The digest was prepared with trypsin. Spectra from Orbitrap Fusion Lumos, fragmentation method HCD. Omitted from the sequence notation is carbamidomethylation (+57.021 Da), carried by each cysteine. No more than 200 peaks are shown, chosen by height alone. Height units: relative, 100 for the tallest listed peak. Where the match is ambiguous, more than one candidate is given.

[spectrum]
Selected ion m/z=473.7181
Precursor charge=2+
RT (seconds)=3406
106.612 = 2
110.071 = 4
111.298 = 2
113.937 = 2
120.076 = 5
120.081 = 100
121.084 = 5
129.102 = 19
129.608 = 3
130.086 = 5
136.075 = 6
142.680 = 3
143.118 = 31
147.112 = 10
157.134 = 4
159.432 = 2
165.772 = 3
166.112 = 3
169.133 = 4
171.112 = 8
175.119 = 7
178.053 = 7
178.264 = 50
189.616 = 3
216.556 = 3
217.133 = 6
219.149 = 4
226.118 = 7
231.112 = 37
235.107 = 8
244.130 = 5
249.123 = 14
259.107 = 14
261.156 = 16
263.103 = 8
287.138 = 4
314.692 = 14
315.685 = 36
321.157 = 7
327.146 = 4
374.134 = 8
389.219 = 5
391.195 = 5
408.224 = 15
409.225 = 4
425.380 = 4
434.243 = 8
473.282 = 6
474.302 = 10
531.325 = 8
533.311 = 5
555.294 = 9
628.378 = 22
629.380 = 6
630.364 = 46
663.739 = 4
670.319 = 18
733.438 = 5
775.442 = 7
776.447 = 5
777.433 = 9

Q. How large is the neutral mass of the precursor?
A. 945.422 Da, calculated as (m/z − 1.00728) × 2.

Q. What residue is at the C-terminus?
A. K = lysine.

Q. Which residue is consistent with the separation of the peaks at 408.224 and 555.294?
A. A difference of 147.070 is observed; it matches phenylalanine (F), residue mass 147.068.

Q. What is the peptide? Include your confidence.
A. EFDFFNK
Assignment confidence: high, 99%

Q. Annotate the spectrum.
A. 147.112 [y1]; 261.156 [y2]; 408.224 [y3]; 555.294 [y4]; 670.319 [y5]; 129.102 [y1-H2O]; 130.086 [y1-NH3]; 244.130 [y2-NH3]; 391.195 [y3-NH3]; 327.146 [y5-NH3++]; 259.107 [b2-H2O]; 374.134 [b3-H2O]; 249.123 [a2]; 120.081 [imm F]; 121.084 [imm F isotope]; 409.225 [y3 isotope]

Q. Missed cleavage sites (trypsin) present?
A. Missed sites: 0.

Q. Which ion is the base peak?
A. m/z 120.081, ion imm F, the immonium ion of phenylalanine.

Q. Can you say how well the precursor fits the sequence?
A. From the calculated m/z, 473.7189, an error of -1.7 ppm follows.

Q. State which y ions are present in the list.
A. y1, y2, y3, y4 and y5.